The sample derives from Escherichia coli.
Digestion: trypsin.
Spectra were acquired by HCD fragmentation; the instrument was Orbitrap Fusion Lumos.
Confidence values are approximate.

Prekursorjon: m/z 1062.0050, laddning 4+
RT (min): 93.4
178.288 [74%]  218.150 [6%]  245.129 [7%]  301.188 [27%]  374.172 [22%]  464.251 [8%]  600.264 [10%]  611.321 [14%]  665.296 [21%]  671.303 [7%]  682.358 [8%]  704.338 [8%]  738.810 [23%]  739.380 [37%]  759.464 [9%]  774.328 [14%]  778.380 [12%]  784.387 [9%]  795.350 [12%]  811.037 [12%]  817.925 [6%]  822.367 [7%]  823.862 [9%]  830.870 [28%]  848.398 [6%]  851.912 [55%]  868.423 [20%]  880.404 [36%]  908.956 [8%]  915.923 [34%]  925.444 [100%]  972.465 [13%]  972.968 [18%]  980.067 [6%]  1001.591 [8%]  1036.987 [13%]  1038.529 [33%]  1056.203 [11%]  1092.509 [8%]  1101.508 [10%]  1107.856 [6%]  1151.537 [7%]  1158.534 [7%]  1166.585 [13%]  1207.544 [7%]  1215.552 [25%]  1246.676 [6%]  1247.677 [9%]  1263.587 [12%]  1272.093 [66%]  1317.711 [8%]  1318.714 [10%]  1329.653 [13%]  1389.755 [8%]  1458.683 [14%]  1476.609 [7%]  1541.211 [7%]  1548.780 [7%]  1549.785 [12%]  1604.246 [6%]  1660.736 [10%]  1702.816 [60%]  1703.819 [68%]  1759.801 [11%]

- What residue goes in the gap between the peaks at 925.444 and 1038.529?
  The residue matching the gap of 113.085 is leucine or isoleucine (L/I), residue mass 113.084.

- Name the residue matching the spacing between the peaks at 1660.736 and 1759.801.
  Spacing 99.065 -> valine (V), residue mass 99.068.

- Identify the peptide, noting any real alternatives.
  IGSDEMWDRAEADLAVALEENNIPFEYQLGEGAFYGPK (99%)

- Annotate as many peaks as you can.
  245.129: int(PF), 301.188: y(3), 374.172: int(PFE), 464.251: y(4), 611.321: y(5), 665.296: int(PFEYQ), 682.358: y(6), 738.810: b(13)²⁺, 739.380: y(7), 778.380: int(PFEYQL), 795.350: b(14)²⁺, 830.870: b(15)²⁺, 851.912: y(15)²⁺, 868.423: y(8), 880.404: b(16)²⁺, 915.923: b(17)²⁺, 925.444: y(9), 972.465: b(18)²⁺, 972.968: b(18)²⁺+i, 1036.987: b(19)²⁺, 1038.529: y(10), 1092.509: b(20)-H2O²⁺, 1101.508: b(20)²⁺, 1151.537: y(20)²⁺, 1158.534: b(21)²⁺, 1166.585: y(11), 1215.552: b(22)²⁺, 1263.587: b(23)-NH3²⁺, 1272.093: b(23)²⁺, 1329.653: y(12), 1458.683: y(13), 1476.609: b(13), 1604.246: b(28)²⁺, 1660.736: b(15), 1702.816: y(15), 1703.819: y(15)+i, 1759.801: b(16)

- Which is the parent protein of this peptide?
  Threonine--tRNA ligase (thrS, Q8XE27), residues 428 to 465.

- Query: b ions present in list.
  b13, b14, b15, b16, b17, b18, b19, b20, b21, b22, b23 and b28.

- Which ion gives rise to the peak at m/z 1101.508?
  m/z 1101.508 corresponds to b(20)²⁺, i.e. the first 20 residues (IGSDEMWDRAEADLAVALEE), charge 2+.

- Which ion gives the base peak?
  m/z 925.444 represents y(9), namely the last 9 residues (GEGAFYGPK), charge 1+.